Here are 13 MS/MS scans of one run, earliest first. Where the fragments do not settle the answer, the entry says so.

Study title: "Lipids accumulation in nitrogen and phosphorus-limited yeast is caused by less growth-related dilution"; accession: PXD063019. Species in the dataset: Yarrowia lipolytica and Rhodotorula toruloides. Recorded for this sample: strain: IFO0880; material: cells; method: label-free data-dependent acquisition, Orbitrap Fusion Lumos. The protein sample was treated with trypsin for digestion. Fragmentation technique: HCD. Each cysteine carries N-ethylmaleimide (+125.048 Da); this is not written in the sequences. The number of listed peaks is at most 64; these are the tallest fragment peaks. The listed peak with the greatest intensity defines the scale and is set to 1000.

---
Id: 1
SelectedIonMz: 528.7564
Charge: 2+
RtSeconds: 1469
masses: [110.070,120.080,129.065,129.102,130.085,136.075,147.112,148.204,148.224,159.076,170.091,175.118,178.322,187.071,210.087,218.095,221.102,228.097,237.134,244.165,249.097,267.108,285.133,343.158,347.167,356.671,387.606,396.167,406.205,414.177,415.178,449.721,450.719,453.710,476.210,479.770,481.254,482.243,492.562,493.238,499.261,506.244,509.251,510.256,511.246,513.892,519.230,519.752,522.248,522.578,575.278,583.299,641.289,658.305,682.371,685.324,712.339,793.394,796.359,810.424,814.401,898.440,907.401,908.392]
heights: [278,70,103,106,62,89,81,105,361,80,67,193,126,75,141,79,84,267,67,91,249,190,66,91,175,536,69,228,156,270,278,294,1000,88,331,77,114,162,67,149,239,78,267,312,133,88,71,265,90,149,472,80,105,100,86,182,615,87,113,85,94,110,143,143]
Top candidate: ASSVHVEGDR (prob. 99%)
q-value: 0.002; Order taken from the database: G8-D9
Peak annotations:
mz,ion
110.07,imm(H)
159.08,b2
175.12,y1
228.10,b3-H2O
347.17,y3
356.67,y6^2
406.21,y7^2
449.72,y8^2
476.21,y4
493.24,y9^2
519.75,parent-H2O^2
575.28,y5
712.34,y6
793.39,y7-H2O
898.44,y8

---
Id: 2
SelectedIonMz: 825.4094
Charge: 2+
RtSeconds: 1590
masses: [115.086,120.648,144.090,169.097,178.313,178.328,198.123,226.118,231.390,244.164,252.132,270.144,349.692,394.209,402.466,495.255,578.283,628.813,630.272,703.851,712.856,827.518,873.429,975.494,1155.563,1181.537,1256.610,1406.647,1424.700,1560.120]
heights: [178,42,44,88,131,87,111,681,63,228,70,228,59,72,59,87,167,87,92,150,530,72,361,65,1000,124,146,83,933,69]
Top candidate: PQPATPANPSASSAEPK (prob. 90%)
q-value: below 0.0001; Species: Rhodotorula toruloides; Order taken from the database: P1-Q2, P3-A4, P6-N8, P9-E15, P16-K17
Peak annotations:
mz,ion
169.10,PA internal
198.12,a2
226.12,b2
244.16,y2
252.13,PAT-H2O internal
270.14,PAT internal
394.21,b4
495.26,b5
578.28,y12^2
628.81,y13^2
703.85,y15-H2O^2
712.86,y15^2
873.43,y9
1155.56,y12
1256.61,y13
1406.65,b15
1424.70,y15

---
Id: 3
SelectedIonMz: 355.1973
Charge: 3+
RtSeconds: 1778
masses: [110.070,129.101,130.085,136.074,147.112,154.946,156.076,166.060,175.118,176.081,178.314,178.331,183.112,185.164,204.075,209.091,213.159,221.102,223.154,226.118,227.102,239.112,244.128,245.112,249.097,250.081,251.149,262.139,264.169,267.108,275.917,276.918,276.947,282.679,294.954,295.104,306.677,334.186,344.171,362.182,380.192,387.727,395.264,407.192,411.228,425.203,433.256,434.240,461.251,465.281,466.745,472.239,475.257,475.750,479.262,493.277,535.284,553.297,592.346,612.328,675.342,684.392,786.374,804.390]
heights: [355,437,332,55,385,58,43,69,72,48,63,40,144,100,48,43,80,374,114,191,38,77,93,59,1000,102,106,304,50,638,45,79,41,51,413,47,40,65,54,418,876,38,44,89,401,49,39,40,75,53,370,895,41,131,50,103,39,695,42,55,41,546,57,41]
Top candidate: LEHIVQ(-nh3)VDK (prob. 75%)
Peak annotations:
mz,ion
110.07,imm(H)
129.10,y1-H2O
130.09,y1-NH3
147.11,y1
185.16,IV-CO internal
213.16,IV internal
223.15,HI-CO internal
239.11,EH-CO internal
244.13,y2-H2O
245.11,y2-NH3
249.10,EH-H2O internal
251.15,HI internal
262.14,y2
267.11,EH internal
334.19,y6-NH3^2
362.18,b3-H2O
380.19,b3
411.23,y7^2
425.20,VQ(-nh3)VD internal
461.25,HIVQ(-nh3) internal
465.28,a4
466.75,y8-H2O^2
472.24,y4
475.75,y8^2
479.26,EHIV internal
493.28,b4
553.30,y5-H2O
592.35,b5
684.39,y6

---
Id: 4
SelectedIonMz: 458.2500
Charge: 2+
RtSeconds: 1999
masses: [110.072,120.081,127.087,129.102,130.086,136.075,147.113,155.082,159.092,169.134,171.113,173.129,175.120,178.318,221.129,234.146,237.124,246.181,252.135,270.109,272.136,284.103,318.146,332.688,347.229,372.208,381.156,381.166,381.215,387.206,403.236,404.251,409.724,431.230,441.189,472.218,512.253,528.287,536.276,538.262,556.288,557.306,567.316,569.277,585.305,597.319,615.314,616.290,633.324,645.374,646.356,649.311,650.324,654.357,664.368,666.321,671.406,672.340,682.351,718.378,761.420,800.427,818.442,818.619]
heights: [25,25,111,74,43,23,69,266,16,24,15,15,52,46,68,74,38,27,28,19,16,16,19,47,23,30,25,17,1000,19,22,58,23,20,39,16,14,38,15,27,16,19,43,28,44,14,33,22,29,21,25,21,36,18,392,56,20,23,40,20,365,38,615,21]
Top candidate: PGPPYGLSK (prob. 99%)
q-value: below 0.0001; Species: Rhodotorula toruloides; Order taken from the database: none
Peak annotations:
mz,ion
127.09,a2
129.10,y1-H2O
130.09,y1-NH3
136.08,imm(Y)
147.11,y1
155.08,b2
171.11,GL internal
234.15,y2
252.14,b3
318.15,PYG internal
332.69,y6^2
347.23,y3
372.21,y7-H2O^2
381.22,y7^2
404.25,y4
409.72,y8^2
431.23,PYGL internal
512.25,b5
528.29,PPYGL internal
567.32,y5
569.28,b6
615.31,PPYGLS internal
646.36,y6-H2O
664.37,y6
682.35,b7
761.42,y7
800.43,y8-H2O
818.44,y8

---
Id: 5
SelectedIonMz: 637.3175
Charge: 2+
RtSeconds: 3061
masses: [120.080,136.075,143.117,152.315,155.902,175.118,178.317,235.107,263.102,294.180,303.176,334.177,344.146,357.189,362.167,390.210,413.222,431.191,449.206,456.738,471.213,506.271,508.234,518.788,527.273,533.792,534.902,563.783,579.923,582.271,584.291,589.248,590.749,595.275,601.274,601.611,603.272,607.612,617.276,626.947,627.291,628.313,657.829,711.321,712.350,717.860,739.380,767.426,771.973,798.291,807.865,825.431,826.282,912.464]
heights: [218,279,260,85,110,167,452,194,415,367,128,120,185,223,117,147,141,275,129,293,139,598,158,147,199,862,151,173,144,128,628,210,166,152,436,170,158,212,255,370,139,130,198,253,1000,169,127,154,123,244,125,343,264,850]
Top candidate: FDVSIQGHSAGR (prob. 99%)
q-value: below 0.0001; Order taken from the database: A10-G11
Peak annotations:
mz,ion
120.08,imm(F)
175.12,y1
235.11,a2
263.10,b2
303.18,y3
334.18,a3
362.17,b3
390.21,y4
413.22,y8^2
431.19,b4-H2O
449.21,b4
456.74,y9^2
506.27,y10^2
527.27,y5
563.78,y11^2
584.29,y6
628.31,parent-H2O^2
712.35,y7
825.43,y8
912.46,y9

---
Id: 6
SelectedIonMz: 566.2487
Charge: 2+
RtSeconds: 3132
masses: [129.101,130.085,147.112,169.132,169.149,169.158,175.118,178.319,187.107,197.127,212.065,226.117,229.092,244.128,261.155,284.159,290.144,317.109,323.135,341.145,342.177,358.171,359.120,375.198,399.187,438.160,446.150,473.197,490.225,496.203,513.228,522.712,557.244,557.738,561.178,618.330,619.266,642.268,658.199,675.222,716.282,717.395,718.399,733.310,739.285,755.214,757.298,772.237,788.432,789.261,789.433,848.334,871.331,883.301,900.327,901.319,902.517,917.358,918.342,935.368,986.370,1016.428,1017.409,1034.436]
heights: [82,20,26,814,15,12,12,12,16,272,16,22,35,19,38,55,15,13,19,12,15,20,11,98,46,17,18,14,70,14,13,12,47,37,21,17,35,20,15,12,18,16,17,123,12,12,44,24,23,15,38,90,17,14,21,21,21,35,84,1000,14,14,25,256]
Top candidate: PVSDNEDNNK (prob. 99%)
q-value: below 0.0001; Order taken from the database: none
Peak annotations:
mz,ion
129.10,y1-H2O
130.09,y1-NH3
147.11,y1
169.13,a2
187.11,VS internal
197.13,b2
229.09,NN internal
244.13,y2-NH3
261.16,y2
284.16,b3
317.11,SDN internal
358.17,y3-NH3
359.12,DNE internal
375.20,y3
399.19,b4
446.15,SDNE internal
473.20,y4-NH3
490.23,y4
496.20,b5-NH3
513.23,b5
557.24,parent-H2O^2
557.74,parent-NH3^2
619.27,y5
642.27,b6
716.28,y6-NH3
733.31,y6
739.29,b7-H2O
757.30,b7
848.33,y7
871.33,b8
917.36,y8-H2O
918.34,y8-NH3
935.37,y8
1016.43,y9-H2O
1017.41,y9-NH3
1034.44,y9

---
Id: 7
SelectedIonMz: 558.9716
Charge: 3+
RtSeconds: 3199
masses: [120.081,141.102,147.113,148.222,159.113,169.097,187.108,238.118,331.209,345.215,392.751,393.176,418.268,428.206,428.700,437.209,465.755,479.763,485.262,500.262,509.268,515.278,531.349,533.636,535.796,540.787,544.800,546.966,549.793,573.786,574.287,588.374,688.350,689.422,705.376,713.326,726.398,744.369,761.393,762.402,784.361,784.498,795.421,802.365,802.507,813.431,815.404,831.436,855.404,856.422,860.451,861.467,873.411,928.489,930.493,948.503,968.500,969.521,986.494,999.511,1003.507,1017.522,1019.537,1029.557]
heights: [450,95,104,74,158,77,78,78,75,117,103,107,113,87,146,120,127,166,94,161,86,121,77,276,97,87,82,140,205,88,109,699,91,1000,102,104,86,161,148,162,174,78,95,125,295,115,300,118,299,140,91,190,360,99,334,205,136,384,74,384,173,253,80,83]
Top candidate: no confident match

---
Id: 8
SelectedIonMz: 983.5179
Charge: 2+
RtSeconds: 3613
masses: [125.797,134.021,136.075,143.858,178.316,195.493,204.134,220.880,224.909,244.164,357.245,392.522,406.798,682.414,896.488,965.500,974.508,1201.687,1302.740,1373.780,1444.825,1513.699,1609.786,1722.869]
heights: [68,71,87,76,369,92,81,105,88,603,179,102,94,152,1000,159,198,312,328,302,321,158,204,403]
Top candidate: SSPSYAATSYIRPVELPK (prob. 90%)
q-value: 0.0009; Species: Rhodotorula toruloides; Order taken from the database: P3-Y5, S9-R12, P13-E15, P17-K18
Peak annotations:
mz,ion
136.08,imm(Y)
244.16,y2
357.25,y3
682.41,y6
896.49,y16^2
974.51,parent-H2O^2
1201.69,y10
1302.74,y11
1373.78,y12
1444.83,y13
1609.79,b15
1722.87,b16

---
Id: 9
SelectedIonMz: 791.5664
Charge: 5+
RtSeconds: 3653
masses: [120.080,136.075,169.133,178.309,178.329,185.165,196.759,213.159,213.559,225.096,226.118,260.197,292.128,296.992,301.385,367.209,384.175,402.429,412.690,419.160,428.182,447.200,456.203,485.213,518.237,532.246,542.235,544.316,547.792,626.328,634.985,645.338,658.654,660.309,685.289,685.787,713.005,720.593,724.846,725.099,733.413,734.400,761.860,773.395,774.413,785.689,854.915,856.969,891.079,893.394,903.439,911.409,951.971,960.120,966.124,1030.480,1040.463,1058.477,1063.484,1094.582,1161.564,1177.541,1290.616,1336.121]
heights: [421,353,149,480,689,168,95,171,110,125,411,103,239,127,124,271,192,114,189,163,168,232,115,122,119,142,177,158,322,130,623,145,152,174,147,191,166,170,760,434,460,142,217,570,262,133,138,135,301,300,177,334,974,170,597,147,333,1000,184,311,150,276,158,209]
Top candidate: HSPYGPQGSFPQSDFGQYAPPHAN(deam)GAYPTYPHGGIPR (prob. 80%)
Peak annotations:
mz,ion
120.08,imm(F)
136.08,imm(Y)
225.10,b2
226.12,PQ internal
292.13,QY internal
367.21,y7^2
384.18,b7^2
412.69,b8^2
447.20,b9-H2O^2
456.20,b9^2
485.21,b4
518.24,PPHAN(deam) internal
542.24,b5
547.79,y10^2
634.99,y18^3
658.65,y19^3
713.01,y20^3
733.41,y7
854.92,y16^2
891.08,y25^3
893.39,b9-H2O
903.44,y17^2
911.41,b9
951.97,y18^2
966.12,y27^3
1030.48,a10
1040.46,b10-H2O
1058.48,b10
1094.58,y10
1161.56,y22^2
1336.12,y25^2

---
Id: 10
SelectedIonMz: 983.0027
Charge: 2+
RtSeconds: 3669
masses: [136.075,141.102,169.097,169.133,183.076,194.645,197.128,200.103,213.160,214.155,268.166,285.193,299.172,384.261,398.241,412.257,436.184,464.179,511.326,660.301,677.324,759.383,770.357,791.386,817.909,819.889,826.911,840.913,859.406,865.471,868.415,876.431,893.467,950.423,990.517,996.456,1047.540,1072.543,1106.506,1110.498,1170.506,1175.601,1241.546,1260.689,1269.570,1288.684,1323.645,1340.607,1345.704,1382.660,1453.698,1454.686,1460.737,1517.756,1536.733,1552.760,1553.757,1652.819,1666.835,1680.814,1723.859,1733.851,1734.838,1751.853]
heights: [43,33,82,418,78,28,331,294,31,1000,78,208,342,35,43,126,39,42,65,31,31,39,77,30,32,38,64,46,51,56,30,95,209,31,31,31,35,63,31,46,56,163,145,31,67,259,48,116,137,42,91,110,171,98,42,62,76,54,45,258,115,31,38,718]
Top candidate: AQVIVMNHPGQIGNGYAPV (prob. 99%)
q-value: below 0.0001; Order taken from the database: A1-Q2, N7-H8, N14-V19
Peak annotations:
mz,ion
136.08,imm(Y)
183.08,b2-NH3
197.13,y2-H2O
200.10,b2
268.17,y3-H2O
299.17,b3
384.26,a4
412.26,b4
511.33,b5
660.30,y7-NH3
677.32,y7
865.47,a8
893.47,b8
990.52,b9
1047.54,b10
1072.54,y11
1175.60,b11
1260.69,a12
1288.68,b12
1323.65,y13
1345.70,b13
1454.69,y14
1536.73,y15-NH3
1553.76,y15
1666.84,y16
1733.85,b17-NH3

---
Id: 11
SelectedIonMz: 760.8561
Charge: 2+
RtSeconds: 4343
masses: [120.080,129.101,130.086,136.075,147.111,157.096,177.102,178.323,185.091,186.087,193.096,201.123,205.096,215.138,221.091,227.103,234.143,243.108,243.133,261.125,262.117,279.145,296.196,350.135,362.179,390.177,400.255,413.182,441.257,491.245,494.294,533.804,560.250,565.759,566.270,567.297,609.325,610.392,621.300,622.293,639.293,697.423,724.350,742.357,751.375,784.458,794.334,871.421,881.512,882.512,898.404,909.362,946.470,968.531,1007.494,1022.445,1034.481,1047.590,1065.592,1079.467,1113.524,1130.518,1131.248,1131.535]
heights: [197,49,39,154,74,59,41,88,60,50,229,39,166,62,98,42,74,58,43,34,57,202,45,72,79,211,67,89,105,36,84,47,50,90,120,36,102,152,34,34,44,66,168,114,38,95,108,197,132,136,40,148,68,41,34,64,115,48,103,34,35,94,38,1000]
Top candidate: FGGQPYFN(deam)DFLSK (prob. 99%)
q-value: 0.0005; Order taken from the database: F1-G2, F10-L11
Peak annotations:
mz,ion
120.08,imm(F)
129.10,y1-H2O
130.09,y1-NH3
136.08,imm(Y)
147.11,y1
177.10,a2
186.09,GQ internal
201.12,LS internal
205.10,b2
234.14,y2
243.11,GGQ internal
261.13,PY internal
262.12,b3
362.18,a4
390.18,b4
494.29,y4
566.27,y9^2
609.33,y5
621.30,y10-H2O^2
724.35,y6
871.42,y7
1034.48,y8
1113.52,y9-H2O
1131.54,y9

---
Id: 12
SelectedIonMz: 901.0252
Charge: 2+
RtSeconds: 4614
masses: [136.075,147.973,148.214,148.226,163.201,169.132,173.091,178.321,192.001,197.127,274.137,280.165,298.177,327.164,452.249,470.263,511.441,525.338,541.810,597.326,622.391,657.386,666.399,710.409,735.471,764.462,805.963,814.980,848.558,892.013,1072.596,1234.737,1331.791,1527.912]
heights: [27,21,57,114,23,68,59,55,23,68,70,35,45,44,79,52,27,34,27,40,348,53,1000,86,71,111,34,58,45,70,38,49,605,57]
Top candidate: TATPVPN(deam)GTIILPPPAIK (prob. 85%)
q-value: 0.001; Order taken from the database: T1-A2, P4-V5, N7-I10, P14-K18
Peak annotations:
mz,ion
169.13,PV-CO internal
173.09,b2
197.13,PV internal
274.14,b3
280.17,TPV-H2O internal
298.18,TPV internal
452.25,b5-H2O
470.26,b5
525.34,y5
597.33,PN(deam)GTII internal
622.39,y6
666.40,y13^2
735.47,y7
764.46,y15^2
814.98,y16^2
848.56,y8
892.01,parent-H2O^2
1234.74,y12
1331.79,y13
1527.91,y15

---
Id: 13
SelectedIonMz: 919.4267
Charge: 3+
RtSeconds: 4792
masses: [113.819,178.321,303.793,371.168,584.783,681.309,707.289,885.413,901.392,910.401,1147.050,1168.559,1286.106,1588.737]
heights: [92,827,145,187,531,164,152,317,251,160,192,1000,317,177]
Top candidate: ANN(deam)YEEGRIPSEVQPWSQWIGSHA (prob. 60%) or AN(deam)NYEEGRIPSEVQPWSQWIGSHA (prob. 20%)
The fragments leave the site open.
Peak annotations (top candidate):
mz,ion
371.17,y4
584.78,y10^2
681.31,b12^2
885.41,y8
1147.05,y20^2
1168.56,y10
1286.11,y22^2
1588.74,b14